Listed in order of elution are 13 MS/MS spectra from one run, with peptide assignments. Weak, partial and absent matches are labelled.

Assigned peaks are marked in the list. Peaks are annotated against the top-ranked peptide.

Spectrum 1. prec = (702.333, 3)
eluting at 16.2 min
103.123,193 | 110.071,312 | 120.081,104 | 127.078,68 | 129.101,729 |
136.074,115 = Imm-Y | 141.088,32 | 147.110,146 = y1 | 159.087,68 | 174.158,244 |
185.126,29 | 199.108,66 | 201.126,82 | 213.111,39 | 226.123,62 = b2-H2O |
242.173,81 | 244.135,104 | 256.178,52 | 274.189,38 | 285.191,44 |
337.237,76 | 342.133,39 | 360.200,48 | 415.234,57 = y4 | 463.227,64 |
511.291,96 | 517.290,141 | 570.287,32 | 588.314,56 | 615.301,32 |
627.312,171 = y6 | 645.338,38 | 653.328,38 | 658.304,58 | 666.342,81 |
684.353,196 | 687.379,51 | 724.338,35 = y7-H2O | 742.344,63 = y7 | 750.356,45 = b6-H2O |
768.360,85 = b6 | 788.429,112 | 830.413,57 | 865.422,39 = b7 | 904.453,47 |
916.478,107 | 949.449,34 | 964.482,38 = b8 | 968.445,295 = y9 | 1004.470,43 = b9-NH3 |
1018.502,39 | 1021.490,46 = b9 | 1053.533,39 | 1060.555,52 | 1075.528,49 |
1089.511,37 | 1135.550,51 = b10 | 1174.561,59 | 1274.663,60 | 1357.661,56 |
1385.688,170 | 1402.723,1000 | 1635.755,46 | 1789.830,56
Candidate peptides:
1) KDYIM(ox)TPVGNPEDPDGPNK selected as M+2 - 99%
Theoretical neutral mass: 2101.9626 Da | Bonds covered: 9 of 18

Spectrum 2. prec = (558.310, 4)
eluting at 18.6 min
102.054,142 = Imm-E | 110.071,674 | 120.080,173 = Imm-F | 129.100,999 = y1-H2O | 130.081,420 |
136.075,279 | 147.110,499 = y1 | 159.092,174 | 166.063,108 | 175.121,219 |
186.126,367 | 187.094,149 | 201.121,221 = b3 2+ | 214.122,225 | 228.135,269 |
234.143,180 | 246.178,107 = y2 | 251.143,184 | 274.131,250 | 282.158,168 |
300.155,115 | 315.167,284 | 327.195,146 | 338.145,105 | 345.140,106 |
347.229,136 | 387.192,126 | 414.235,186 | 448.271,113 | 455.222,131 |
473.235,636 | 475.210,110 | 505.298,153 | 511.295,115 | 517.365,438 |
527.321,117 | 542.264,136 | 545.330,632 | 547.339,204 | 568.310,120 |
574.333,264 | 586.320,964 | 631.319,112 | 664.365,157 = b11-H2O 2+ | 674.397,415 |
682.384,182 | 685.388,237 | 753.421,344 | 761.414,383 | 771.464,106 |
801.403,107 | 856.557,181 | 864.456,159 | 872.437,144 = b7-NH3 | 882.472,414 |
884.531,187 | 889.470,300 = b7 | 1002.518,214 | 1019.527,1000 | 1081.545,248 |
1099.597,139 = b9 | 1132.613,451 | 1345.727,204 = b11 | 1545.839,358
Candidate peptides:
1) IRMIEVM(ox)LPVFDAPQNLVK selected as M+1 - 20%
2) IRM(ox)IEVMLPVFDAPQNLVK selected as M+1 - 10%

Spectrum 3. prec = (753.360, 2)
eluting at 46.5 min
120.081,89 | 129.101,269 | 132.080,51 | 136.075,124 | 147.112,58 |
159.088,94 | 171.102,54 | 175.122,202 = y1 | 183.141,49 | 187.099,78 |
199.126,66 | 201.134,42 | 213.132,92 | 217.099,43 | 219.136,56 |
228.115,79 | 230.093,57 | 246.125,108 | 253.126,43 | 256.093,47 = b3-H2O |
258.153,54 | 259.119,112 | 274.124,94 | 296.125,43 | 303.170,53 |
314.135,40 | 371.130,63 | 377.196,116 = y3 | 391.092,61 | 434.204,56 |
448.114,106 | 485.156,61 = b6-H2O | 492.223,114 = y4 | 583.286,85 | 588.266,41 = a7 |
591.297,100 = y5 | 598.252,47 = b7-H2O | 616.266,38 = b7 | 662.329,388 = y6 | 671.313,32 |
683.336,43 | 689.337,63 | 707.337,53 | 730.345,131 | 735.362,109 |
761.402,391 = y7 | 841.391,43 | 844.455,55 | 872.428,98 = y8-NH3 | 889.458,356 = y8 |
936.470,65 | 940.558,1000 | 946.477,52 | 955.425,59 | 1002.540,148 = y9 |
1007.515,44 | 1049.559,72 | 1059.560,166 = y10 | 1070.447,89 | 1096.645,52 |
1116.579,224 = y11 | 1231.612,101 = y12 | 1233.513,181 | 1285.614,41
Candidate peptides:
1) N(deam)GTDGGLQVAVDAMR selected as M+1 - 90%
Theoretical neutral mass: 1503.6988 Da | Bonds covered: 11 of 14

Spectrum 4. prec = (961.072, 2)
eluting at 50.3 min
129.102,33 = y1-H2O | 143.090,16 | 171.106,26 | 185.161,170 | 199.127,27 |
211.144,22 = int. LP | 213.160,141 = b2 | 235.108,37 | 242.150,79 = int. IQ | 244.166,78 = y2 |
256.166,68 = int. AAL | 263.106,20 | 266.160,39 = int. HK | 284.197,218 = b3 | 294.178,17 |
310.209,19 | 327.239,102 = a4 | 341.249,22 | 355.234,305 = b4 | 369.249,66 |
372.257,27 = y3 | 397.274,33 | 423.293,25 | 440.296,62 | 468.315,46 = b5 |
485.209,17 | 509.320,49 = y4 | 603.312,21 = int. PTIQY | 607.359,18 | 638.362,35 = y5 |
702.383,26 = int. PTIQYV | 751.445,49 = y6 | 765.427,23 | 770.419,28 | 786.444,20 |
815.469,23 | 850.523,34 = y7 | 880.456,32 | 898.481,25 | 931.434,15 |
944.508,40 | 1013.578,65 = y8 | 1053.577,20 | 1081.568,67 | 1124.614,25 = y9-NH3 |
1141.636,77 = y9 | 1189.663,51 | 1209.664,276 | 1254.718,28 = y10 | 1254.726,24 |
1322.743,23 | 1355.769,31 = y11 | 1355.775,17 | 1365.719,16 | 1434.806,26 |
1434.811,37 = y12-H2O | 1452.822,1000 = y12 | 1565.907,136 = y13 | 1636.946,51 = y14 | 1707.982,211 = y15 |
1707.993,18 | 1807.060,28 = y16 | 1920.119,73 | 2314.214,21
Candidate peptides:
1) IVAALPTIQYVLEHKPK selected as M+1 - 99%
Theoretical neutral mass: 1919.1244 Da | Bonds covered: 15 of 16

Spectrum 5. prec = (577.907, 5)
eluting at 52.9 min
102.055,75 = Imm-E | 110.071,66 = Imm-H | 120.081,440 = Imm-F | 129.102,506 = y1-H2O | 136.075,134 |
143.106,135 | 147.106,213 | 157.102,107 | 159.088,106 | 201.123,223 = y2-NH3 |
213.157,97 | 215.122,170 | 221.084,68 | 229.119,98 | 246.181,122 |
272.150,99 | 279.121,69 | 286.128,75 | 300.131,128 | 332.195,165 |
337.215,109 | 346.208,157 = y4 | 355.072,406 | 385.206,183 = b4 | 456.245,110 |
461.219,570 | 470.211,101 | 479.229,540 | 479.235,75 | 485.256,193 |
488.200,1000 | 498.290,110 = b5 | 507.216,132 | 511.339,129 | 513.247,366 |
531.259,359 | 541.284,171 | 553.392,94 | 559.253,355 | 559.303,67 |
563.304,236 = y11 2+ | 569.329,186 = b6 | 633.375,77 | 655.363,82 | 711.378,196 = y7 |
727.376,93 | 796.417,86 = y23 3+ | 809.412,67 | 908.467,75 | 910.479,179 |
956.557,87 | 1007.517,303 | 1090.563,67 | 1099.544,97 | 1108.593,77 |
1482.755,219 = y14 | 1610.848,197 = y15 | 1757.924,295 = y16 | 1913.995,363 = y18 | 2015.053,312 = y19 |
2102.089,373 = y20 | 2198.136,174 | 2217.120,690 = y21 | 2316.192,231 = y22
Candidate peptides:
1) LGVDIAVDSTGVFKELDSAQKHIDAGAK selected as M+1 - 90%
Theoretical neutral mass: 2883.4978 Da | Bonds covered: 13 of 27

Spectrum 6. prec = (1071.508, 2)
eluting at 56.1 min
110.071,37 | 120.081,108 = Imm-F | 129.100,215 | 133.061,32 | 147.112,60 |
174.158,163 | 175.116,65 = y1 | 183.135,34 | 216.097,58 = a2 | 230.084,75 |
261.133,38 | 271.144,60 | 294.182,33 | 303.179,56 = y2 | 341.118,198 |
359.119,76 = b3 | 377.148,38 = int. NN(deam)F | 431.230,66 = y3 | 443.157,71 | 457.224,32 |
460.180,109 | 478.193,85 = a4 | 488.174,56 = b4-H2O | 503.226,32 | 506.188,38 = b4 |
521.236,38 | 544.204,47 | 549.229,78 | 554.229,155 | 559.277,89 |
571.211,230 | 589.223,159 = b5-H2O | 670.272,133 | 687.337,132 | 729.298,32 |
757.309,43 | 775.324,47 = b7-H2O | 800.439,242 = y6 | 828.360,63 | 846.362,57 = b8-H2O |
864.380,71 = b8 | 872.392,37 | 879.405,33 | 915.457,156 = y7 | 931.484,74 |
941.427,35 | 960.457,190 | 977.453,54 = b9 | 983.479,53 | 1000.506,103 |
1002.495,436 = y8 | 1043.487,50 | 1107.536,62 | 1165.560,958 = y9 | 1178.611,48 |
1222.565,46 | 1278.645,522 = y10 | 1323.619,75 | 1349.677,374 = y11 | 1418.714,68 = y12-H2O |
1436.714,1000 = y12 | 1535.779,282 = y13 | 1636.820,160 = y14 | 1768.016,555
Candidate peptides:
1) ENN(deam)FTVSAIYSDLQQQQR - 55%
2) EN(deam)NFTVSAIYSDLQQQQR - 45%

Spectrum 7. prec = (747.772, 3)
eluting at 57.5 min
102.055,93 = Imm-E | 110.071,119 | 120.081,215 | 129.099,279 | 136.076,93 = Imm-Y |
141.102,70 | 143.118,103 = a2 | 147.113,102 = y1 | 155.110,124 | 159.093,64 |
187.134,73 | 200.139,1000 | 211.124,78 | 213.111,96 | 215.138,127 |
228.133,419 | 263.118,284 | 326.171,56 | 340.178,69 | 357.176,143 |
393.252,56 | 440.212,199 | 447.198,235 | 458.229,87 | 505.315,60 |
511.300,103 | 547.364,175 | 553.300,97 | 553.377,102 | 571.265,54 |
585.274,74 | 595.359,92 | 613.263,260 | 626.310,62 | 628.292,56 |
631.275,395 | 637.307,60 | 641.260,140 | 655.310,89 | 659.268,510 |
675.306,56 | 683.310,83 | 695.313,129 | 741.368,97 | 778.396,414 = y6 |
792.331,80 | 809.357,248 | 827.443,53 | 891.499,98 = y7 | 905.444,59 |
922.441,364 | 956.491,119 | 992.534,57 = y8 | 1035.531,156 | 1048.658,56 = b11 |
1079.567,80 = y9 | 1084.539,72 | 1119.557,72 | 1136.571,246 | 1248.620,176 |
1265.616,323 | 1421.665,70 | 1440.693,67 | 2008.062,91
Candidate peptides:
1) GLVNAPIKVVGLSTLPEIYEK selected as M+1 - 75%

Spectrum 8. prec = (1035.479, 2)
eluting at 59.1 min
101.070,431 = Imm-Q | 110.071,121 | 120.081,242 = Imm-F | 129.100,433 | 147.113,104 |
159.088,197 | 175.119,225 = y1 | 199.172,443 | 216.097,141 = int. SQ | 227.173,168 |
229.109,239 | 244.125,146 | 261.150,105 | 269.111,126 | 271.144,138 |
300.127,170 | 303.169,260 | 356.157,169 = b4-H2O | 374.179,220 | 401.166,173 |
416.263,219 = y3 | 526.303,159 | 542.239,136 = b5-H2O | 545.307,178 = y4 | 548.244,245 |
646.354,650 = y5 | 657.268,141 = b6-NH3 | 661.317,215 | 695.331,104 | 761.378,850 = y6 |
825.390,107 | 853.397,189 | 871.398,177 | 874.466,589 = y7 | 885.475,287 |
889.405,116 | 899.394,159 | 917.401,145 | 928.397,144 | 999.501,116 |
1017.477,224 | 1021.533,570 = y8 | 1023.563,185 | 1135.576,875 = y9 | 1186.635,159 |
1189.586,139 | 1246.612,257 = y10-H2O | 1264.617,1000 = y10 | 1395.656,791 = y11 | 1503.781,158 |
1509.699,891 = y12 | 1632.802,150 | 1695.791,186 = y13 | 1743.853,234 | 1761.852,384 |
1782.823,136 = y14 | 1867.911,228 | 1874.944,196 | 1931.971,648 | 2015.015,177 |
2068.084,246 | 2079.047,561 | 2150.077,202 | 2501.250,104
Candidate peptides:
1) ASQSWNMENFIDTEIQR selected as M+1 - 99%
Theoretical neutral mass: 2067.9320 Da | Bonds covered: 13 of 16

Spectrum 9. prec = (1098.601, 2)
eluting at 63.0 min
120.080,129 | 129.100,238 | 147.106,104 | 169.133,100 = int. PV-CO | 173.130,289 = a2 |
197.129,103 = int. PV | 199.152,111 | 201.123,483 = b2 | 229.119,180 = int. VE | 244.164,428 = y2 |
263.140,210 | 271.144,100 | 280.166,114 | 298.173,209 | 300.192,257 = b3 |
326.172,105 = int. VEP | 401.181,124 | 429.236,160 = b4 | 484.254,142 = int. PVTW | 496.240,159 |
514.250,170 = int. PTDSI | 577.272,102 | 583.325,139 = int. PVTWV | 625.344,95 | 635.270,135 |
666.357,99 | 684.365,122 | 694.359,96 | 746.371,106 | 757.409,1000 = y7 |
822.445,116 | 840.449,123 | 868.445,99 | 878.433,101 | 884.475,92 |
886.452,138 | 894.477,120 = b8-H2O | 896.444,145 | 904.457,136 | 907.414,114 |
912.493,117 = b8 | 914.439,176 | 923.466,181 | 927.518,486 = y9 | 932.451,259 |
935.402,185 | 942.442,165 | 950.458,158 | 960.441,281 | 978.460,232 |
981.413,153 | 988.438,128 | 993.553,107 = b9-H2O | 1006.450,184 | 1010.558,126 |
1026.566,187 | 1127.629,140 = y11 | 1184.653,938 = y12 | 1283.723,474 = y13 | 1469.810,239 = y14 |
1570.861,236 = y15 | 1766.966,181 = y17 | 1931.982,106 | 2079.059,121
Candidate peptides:
1) TVVEPVTWVGTVGIPTDSIPK selected as M+1 - 99%
Theoretical neutral mass: 2194.1885 Da | Bonds covered: 11 of 20

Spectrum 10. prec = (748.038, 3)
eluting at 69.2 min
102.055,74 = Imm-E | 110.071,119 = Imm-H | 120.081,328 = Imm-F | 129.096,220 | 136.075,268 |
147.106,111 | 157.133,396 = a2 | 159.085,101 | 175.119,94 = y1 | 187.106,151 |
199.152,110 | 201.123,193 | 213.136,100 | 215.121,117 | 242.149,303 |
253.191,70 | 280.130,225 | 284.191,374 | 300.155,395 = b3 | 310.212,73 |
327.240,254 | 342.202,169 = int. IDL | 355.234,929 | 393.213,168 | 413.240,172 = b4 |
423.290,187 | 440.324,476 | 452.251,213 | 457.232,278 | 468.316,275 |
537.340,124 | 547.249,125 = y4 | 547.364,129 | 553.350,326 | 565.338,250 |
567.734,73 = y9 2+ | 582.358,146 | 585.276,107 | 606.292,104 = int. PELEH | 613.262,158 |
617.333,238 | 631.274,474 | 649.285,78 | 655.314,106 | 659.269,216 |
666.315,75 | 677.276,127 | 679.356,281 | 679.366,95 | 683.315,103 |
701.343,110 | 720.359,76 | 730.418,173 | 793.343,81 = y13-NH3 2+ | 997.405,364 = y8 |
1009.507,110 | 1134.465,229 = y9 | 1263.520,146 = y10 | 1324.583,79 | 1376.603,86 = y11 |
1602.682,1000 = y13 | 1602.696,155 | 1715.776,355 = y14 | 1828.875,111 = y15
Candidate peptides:
1) AIDLLLPELEHGMFDENER selected as M+1 - 99%
Theoretical neutral mass: 2240.0783 Da | Bonds covered: 10 of 18

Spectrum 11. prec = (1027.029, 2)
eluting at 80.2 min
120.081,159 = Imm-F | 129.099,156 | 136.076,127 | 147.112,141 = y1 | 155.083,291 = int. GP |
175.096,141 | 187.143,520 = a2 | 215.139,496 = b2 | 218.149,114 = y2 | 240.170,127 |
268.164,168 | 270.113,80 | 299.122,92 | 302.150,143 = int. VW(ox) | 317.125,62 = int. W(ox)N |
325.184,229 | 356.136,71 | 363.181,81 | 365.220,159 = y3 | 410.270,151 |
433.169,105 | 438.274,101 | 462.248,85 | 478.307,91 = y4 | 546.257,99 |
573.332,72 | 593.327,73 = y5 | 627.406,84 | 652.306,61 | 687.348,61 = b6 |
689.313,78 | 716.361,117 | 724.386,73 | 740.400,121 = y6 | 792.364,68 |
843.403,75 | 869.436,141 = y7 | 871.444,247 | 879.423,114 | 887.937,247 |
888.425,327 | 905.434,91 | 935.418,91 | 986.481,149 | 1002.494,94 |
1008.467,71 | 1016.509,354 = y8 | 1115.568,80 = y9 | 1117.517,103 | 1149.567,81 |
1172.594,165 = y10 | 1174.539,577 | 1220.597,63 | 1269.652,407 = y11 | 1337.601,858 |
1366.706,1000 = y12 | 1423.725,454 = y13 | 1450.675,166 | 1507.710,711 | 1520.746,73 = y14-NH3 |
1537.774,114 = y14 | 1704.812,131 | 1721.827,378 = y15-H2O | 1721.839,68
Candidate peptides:
1) TIVW(ox)NGPPGVFEFDIFAK - 75%

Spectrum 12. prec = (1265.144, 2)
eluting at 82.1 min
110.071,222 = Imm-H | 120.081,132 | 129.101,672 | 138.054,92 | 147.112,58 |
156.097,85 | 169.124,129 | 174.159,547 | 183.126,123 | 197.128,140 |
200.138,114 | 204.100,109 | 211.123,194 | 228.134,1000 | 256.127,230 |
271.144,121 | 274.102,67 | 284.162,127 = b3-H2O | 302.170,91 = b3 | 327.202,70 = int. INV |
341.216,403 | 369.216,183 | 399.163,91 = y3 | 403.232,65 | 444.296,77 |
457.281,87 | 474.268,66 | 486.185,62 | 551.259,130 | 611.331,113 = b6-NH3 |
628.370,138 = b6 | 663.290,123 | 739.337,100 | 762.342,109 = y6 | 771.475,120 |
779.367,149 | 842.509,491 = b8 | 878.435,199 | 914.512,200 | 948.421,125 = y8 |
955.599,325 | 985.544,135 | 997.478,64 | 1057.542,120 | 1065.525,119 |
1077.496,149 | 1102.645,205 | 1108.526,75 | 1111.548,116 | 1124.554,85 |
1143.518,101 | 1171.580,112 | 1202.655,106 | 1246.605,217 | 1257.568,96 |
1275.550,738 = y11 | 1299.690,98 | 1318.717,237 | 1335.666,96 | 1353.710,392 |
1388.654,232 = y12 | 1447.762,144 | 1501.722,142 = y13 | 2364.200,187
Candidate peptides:
1) STLINVLTGELLPTEGEVYTHEN - 90%
Theoretical neutral mass: 2528.2646 Da | Bonds covered: 9 of 22 | Termini: one end was not made by the enzyme

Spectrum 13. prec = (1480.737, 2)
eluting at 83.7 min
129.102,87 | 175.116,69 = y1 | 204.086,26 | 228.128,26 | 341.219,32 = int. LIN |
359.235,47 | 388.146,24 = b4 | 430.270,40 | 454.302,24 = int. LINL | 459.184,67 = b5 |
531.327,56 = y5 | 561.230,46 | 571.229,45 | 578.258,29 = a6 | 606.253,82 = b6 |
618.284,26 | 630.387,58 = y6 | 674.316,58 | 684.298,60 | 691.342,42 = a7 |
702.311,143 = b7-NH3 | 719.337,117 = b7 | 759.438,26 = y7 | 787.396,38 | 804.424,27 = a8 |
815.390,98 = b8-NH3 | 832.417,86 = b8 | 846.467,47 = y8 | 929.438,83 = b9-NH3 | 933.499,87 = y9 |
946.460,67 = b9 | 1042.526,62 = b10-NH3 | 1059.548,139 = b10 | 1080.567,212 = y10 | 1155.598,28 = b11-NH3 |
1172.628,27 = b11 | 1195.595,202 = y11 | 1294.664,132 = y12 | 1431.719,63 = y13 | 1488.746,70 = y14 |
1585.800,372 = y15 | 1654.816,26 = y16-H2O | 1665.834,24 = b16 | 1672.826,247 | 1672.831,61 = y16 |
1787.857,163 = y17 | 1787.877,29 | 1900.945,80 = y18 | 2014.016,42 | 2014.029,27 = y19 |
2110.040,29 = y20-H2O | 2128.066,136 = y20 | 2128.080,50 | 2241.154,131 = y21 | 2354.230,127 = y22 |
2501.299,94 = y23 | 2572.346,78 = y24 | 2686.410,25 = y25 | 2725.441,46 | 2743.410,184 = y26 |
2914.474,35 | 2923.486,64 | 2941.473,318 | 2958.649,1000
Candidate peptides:
1) TDGNAFLINLIDSPGHVDFSSEVTAALR selected as M+1 - 99%
Theoretical neutral mass: 2958.4723 Da | Bonds covered: 23 of 27

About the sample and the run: Enzymatic digestion was performed using trypsin.